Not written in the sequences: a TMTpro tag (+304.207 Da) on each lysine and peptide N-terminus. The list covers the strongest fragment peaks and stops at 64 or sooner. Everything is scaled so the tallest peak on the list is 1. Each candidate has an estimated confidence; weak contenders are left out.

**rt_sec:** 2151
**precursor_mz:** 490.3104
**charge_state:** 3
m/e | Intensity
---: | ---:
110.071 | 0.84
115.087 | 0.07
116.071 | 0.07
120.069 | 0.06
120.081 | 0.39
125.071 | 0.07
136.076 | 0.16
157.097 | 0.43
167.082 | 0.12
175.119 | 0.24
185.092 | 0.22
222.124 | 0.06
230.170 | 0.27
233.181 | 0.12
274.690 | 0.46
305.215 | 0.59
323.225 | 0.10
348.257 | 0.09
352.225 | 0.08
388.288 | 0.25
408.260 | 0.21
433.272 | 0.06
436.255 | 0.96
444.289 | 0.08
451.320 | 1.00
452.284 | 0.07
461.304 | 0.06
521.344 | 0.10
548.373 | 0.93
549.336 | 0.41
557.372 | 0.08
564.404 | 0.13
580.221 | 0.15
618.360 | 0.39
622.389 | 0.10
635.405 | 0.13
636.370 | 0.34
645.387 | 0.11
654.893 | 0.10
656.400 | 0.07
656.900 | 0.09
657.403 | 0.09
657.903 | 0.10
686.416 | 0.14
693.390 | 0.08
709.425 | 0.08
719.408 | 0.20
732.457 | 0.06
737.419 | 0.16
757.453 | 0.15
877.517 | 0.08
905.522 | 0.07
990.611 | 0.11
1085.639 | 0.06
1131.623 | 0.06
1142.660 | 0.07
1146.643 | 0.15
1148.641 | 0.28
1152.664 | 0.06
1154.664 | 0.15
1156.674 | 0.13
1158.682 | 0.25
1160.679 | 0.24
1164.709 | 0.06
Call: RLEAMLK (confidence 0.90)
PTMs: only the fixed ones
Molecular formula: C53[13C]14H119N13[15N]4O16S
Backbone bonds with an ion: 3 of 6
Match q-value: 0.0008
Protein: Kinectin (KTN1, Q86UP2)
Protein positions: 944-950
Marked peaks: 451.320 = y1, 564.404 = y2, 352.225 = b3++, 905.522 = b5, 877.517 = y5-H2O, 990.611 = y6-H2O, 557.372 = b2-NH3, 686.416 = b3-NH3, 757.453 = b4-NH3, 305.215 = whole tag

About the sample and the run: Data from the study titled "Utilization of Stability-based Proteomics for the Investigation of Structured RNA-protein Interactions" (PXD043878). The sample is from Homo sapiens. Sample conditions: strain: LNCaP; material: nuclear lysate. The peptides result from digestion with trypsin. Instrument and fragmentation method: Orbitrap Exploris 480, HCD.